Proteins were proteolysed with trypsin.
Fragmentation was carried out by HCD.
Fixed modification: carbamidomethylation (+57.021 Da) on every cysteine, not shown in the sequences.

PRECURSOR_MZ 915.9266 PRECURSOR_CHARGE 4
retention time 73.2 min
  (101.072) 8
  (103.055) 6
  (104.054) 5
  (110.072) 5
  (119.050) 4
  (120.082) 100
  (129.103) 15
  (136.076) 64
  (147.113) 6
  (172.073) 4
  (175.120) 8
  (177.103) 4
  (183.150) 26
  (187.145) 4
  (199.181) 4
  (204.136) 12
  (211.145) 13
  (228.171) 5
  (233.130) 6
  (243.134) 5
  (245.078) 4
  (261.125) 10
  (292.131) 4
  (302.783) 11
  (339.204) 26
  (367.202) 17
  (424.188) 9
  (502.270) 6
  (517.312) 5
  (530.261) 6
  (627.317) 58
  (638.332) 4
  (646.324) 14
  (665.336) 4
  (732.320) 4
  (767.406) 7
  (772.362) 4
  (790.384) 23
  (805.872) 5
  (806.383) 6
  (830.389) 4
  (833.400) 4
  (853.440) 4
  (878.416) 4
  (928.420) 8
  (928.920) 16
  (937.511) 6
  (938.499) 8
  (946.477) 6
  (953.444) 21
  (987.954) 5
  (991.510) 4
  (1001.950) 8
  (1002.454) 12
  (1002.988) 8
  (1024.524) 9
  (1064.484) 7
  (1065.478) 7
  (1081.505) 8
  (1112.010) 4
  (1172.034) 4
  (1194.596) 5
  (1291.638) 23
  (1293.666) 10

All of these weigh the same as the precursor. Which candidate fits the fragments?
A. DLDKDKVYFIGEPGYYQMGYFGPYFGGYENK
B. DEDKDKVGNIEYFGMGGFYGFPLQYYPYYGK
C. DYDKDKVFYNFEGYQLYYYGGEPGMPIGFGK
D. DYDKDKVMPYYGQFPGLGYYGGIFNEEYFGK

DEDKDKVGNIEYFGMGGFYGFPLQYYPYYGK, option B. Ion types: b and y; matched: 1 for A, 16 for B, 2 for C and 3 for D.

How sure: near certain
Peak assignments:
Q immonium 101.072
M immonium 104.054
F immonium 120.082
y1-H2O 129.103
Y immonium 136.076
y1 147.113
internal-GN 172.073
internal-PL-CO 183.150
y2 204.136
internal-PL 211.145
internal-KV 228.171
internal-YP-CO 233.130
internal-IE 243.134
b2 245.078
internal-YP 261.125
internal-QY 292.131
internal-PLQ 339.204
y3 367.202
internal-YYP 424.188
internal-PLQY 502.270
y4 530.261
y5 627.317
y10^2+ 646.324
internal-PLQYY 665.336
y6 790.384
b14^2+ 805.872
b7 830.389
b17^2+ 928.420
b17^2+ M+1 928.920
y7 953.444
b18^2+ 1001.950
b18^2+ M+1 1002.454
y8-NH3 1064.484
y8 1081.505
y9 1194.596
y10 1291.638